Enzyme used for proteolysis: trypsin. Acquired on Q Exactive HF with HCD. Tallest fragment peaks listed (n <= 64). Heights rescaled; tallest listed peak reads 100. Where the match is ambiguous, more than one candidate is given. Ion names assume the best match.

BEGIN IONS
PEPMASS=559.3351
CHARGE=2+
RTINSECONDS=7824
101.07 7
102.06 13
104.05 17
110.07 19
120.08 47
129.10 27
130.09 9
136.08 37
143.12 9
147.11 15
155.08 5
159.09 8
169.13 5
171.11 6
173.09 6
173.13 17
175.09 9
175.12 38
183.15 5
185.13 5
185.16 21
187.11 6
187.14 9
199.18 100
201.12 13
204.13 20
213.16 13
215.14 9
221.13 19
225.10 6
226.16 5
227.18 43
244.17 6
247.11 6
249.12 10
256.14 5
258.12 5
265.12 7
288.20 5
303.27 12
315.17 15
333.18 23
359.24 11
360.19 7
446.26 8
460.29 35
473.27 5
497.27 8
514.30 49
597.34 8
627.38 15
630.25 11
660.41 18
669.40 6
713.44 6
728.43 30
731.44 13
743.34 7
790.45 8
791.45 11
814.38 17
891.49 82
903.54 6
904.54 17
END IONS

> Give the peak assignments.
ion	m/z
E immonium	102.06
Y immonium	136.08
y(1)	175.12
a(2)	199.18
b(2)	227.18
b(4)-H2O	473.27
y(4)-NH3	497.27
y(4)	514.30
y(5)	627.38
y(6)	728.43
y(7)	891.49

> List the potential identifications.
#1 LIYTLPLER - very high